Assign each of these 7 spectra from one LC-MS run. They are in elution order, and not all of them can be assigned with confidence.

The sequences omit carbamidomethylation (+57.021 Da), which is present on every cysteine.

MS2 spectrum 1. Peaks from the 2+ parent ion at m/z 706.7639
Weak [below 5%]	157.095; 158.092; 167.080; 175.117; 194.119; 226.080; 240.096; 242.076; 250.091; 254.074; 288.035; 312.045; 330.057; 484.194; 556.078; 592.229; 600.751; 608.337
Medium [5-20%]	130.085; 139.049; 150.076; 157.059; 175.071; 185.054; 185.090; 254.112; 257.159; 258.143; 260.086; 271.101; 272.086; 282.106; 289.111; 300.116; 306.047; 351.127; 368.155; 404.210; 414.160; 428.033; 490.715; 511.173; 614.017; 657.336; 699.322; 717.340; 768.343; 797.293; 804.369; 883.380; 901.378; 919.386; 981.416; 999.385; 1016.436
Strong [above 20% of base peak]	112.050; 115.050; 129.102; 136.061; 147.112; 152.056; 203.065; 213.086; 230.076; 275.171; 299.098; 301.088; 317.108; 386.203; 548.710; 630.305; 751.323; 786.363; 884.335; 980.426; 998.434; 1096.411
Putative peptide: GGDSPDSS[Phospho]PEEQK
ID confidence: 75%
Runners-up: GGDSPDS[Phospho]SPEEQK (20%)
Observed mass: 1411.513 Da
Ions assigned for the first candidate:
147.112 y1
275.171 y2
404.210 y3
630.305 y5
884.335 y7
1096.411 y9
548.710 y9++
592.229 y10++
115.050 b2
230.076 b3
317.108 b4
414.160 b5
129.102 y1-H2O
130.085 y1-NH3
257.159 y2-H2O
258.143 y2-NH3
386.203 y3-H2O
699.322 y6-H3PO4
786.363 y7-H3PO4
901.378 y8-H3PO4
998.434 y9-H3PO4
600.751 y11-H3PO4++
299.098 b4-H2O
511.173 b6-H2O
289.111 a4
157.095 internal-SP-CO
167.080 internal-SP-H2O
175.071 internal-DS-CO
185.054 internal-DS-H2O
185.090 internal-SP
203.065 internal-DS
213.086 internal-PD
242.076 internal-GDS-H2O
260.086 internal-GDS
282.106 internal-DSP-H2O
300.116 internal-DSP

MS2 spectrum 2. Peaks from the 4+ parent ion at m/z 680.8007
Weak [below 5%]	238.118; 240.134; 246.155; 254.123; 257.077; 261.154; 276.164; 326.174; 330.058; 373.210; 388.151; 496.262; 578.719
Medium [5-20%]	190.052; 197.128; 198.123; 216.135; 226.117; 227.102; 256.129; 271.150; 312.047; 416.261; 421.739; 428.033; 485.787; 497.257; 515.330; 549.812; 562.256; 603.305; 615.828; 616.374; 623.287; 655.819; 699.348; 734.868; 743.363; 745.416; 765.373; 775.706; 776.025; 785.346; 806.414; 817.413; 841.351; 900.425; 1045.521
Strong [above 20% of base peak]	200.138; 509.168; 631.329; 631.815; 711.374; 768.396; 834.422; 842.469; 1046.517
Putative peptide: KAPSASDS[Phospho]DSKADS[Phospho]DGAKPETVAVAR
ID confidence: 25%
Runners-up: KAPSAS[Phospho]DSDSKADS[Phospho]DGAKPETVAVAR (20%); KAPS[Phospho]ASDSDSKADS[Phospho]DGAKPETVAVAR (20%); KAPSASDSDS[Phospho]KADS[Phospho]DGAKPETVAVAR (15%); anything else (20%)
Observed mass: 2719.174 Da
Ions assigned for the first candidate:
246.155 y2
416.261 y4
515.330 y5
616.374 y6
745.416 y7
373.210 y7++
842.469 y8
421.739 y8++
485.787 y9++
549.812 y11++
200.138 b2
699.348 y14-H3PO4++
734.868 y15-H3PO4++
238.118 internal-APS-H2O
256.129 internal-APS

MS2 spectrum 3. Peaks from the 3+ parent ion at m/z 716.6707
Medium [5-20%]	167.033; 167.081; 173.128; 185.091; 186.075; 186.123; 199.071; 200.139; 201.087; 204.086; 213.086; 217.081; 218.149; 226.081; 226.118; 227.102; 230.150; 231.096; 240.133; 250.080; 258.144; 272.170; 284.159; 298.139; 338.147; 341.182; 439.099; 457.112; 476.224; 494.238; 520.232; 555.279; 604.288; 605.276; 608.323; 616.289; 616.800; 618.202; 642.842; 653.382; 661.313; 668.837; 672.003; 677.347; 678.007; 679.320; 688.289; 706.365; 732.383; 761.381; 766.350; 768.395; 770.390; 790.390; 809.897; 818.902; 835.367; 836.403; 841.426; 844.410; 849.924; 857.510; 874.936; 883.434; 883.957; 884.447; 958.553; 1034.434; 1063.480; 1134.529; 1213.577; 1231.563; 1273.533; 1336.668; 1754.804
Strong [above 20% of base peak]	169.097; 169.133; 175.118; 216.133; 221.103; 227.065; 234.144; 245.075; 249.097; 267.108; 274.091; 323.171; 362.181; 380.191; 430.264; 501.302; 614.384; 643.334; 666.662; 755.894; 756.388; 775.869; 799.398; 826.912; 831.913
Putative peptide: EHLNQGSS[Phospho]QETDKLAPVSK
ID confidence: 95%
Calculated monoisotopic mass: 2146.9896 Da
Cleavages seen: 11 of 18
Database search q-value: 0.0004
Observed mass: 2146.990 Da
Stretches of unproven order: E1-H2, Q5-G6, S8-E10, D12-K13, P16-V17, S18-K19
Ions assigned:
234.144 y2
430.264 y4
501.302 y5
614.384 y6
857.510 y8
958.553 y9
267.108 b2
380.191 b3
494.238 b4
679.320 b6
766.350 b7
216.133 y2-H2O
642.842 y12-H3PO4++
249.097 b2-H2O
362.181 b3-H2O
476.224 b4-H2O
604.288 b5-H2O
835.367 b8-H3PO4
284.159 internal-PVS

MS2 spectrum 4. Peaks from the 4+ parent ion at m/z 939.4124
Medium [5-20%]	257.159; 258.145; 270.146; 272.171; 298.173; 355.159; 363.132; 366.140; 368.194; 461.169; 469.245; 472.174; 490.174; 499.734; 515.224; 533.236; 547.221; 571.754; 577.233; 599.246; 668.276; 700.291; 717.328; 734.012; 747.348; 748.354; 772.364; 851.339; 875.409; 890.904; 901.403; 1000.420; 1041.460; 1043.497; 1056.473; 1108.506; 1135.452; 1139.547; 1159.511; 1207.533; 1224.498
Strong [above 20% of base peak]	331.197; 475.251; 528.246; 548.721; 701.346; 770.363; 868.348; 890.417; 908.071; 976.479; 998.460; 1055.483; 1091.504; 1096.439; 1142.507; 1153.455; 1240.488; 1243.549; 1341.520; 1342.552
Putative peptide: GLSQM[Oxidation]TTSADTDVDTSKDKTESVTSGPMS[Phospho]PEGSPSK
ID confidence: 90%
Calculated monoisotopic mass: 3753.6122 Da
Cleavages seen: 12 of 35
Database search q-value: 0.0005
From protein: Adducin 2 (ADD2, F7CGX1)
Position in protein: 665-700
Observed mass: 3753.620 Da
Stretches of unproven order: G1-S3, Q4-M5, T6-D12, V13-T15, S16-V23, P27-M28, P30-E31, G32-S33, P34-K36
Ions assigned:
331.197 y3
475.251 y5
701.346 y7
868.348 y8
1096.439 y10
548.721 y10++
1153.455 y11
577.233 y11++
1240.488 y12
1341.520 y13
1108.506 y21++
258.145 b3
533.236 b5
1224.498 b12
1207.533 b23++
770.363 y8-H3PO4
901.403 y9-H3PO4
998.460 y10-H3PO4
499.734 y10-H3PO4++
1055.483 y11-H3PO4
1135.452 y11-H2O
528.246 y11-H3PO4++
1142.507 y12-H3PO4
571.754 y12-H3PO4++
1243.549 y13-H3PO4
1056.473 y20-NH3++
368.194 b4-H2O
515.224 b5-H2O
717.328 b7-H2O
1041.460 b20-NH3++
363.132 internal-SQM[Oxidation]

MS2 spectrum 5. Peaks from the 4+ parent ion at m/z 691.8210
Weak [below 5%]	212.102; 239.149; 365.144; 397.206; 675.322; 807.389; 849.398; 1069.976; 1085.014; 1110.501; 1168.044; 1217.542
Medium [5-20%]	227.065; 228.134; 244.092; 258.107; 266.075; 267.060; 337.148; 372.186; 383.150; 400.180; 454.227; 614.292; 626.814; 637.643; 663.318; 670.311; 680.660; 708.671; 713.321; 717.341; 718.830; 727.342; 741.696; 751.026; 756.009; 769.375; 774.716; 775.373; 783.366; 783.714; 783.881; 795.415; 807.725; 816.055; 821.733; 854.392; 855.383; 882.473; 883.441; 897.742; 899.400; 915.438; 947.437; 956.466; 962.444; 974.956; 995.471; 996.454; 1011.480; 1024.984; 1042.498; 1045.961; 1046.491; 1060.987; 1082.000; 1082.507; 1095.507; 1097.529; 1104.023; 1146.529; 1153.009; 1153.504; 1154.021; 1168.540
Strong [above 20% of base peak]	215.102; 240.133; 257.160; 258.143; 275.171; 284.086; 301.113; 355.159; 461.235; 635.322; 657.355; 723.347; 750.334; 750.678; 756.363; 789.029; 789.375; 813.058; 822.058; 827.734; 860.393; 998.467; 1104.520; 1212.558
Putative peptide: GQDVVQEWRETS[Phospho]PTREEPVGEQK
ID confidence: 95%
Calculated monoisotopic mass: 2763.2501 Da
Cleavages seen: 13 of 22
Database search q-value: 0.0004
Observed mass: 2763.255 Da
Stretches of unproven order: G1-Q2, W8-E10, P13-R15, P18-V19, G20-E21, Q22-K23
Ions assigned:
275.171 y2
461.235 y4
657.355 y6
915.438 y8
635.322 y11++
718.830 y12++
670.311 y16+++
713.321 y17+++
756.009 y18+++
789.029 y19+++
822.058 y20+++
860.393 y21+++
301.113 b3
400.180 b4
614.292 b10++
257.160 y2-H2O
258.143 y2-NH3
769.375 y7-NH3
626.814 y11-NH3++
996.454 y16-NH3++
284.086 b3-NH3
383.150 b4-NH3
372.186 a4
215.102 internal-DV
228.134 internal-VQ
244.092 internal-QD
258.107 internal-QE

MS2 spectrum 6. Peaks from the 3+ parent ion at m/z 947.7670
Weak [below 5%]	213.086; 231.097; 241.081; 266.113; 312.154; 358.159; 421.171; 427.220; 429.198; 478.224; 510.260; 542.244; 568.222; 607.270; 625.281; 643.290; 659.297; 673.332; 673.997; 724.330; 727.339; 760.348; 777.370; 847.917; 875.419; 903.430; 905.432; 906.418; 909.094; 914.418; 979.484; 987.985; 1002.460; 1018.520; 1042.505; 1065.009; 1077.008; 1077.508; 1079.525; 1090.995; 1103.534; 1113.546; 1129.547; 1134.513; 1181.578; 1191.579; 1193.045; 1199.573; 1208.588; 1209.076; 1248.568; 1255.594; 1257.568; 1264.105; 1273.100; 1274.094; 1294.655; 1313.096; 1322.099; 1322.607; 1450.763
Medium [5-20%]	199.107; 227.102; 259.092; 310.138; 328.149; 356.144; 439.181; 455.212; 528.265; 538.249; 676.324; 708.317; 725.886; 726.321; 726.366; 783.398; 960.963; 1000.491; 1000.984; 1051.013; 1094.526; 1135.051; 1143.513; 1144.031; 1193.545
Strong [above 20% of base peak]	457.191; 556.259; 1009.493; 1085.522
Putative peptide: TPEEVST[Phospho]PPEEDRLYLQTPTSSER
ID confidence: 99%
Calculated monoisotopic mass: 2840.2753 Da
Cleavages seen: 17 of 23
Observed mass: 2840.279 Da
Stretches of unproven order: T1-P2, P9-E10, P19-T20, S21-R24
Ions assigned:
478.224 y4
676.324 y6
777.370 y7
905.432 y8
1018.520 y9
1181.578 y10
1294.655 y11
1450.763 y12
725.886 y12++
783.398 y13++
847.917 y14++
960.963 y16++
1009.493 y17++
1143.513 y19++
1193.045 y20++
1257.568 y21++
1322.099 y22++
199.107 b2
328.149 b3
457.191 b4
556.259 b5
643.290 b6
659.297 y6-NH3
760.348 y7-NH3
903.430 y15-H2O++
1000.984 y17-NH3++
1051.013 y18-H3PO4++
1090.995 y18-H2O++
1094.526 y19-H3PO4++
1134.513 y19-H2O++
1208.588 y21-H3PO4++
1248.568 y21-H2O++
1273.100 y22-H3PO4++
1313.096 y22-H2O++
310.138 b3-H2O
439.181 b4-H2O
538.249 b5-H2O
625.281 b6-H2O
726.321 b7-H3PO4
429.198 a4
528.265 a5
227.102 internal-PE
231.097 internal-EE-CO
241.081 internal-EE-H2O
259.092 internal-EE
356.144 internal-PEE
358.159 internal-EEV
455.212 internal-PEEV
542.244 internal-PEEVS
568.222 internal-PPEED
1193.545 y20++ isotope
1322.607 y22++ isotope

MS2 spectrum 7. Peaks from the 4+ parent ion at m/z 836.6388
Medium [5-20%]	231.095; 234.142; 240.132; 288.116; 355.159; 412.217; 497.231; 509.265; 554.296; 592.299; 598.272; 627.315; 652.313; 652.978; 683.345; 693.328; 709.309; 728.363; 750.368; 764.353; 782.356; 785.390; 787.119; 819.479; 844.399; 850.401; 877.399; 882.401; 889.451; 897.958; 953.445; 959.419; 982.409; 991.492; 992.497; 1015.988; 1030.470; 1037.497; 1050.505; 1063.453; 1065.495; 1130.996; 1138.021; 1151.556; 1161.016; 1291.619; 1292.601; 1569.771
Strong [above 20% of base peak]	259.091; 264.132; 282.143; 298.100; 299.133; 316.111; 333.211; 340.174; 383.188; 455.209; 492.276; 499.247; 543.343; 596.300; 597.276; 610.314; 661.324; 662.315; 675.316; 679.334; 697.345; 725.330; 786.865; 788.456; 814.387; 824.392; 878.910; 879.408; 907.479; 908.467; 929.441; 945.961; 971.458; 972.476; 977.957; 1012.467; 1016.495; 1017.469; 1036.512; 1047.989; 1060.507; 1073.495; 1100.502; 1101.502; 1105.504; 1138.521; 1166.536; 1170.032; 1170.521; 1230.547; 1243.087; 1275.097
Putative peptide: TPPSNLSPIEDAS[Phospho]PTEELRQAAEM[Oxidation]EELHR
ID confidence: 90%
Calculated monoisotopic mass: 3342.5075 Da
Cleavages seen: 17 of 28
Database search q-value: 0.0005
Observed mass: 3342.526 Da
Stretches of unproven order: T1-S4, P8-I9, A12-S13, E17-L18, R19-Q20, E23-M24, E26-R29
Ions assigned:
554.296 y4
683.345 y5
959.419 y7
1030.470 y8
1101.502 y9
693.328 y11++
814.387 y13++
878.910 y14++
929.441 y15++
977.957 y16++
652.313 y16+++
383.188 b4
497.231 b5
610.314 b6
697.345 b7
907.479 b9
1036.512 b10
1151.556 b11
1037.497 y9-CH4SO
661.324 y11-CH4SO++
945.961 y16-CH4SO++
1012.467 y17-H3PO4++
1047.989 y18-H3PO4++
1105.504 y19-H3PO4++
1170.032 y20-H3PO4++
1275.097 y22-H3PO4++
592.299 b6-H2O
679.334 b7-H2O
1291.619 b13-H3PO4
264.132 internal-PPS-H2O
282.143 internal-PPS
298.100 internal-EDA-H2O
299.133 internal-PSN
316.111 internal-EDA
412.217 internal-PSNL
455.209 internal-PIED
499.247 internal-PSNLS
509.265 internal-PPSNL
596.300 internal-PPSNLS
879.408 y14++ isotope

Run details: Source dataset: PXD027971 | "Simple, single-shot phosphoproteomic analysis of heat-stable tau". Species listed for the study: Macaca mulatta and Rattus norvegicus. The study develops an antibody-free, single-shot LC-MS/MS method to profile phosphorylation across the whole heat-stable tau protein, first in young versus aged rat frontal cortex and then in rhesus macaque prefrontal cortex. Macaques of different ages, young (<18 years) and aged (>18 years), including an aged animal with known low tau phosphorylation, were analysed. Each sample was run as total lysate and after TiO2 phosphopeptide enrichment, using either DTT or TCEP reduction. Sample conditions: material: dorsolateral prefrontal cortex; time: 19.5 years of age; age group: aged, low tau phosphorylation; extract: heat-stable fraction, TiO2 phosphopeptide enrichment. Protease for the digest: trypsin. Instrument | Q Exactive.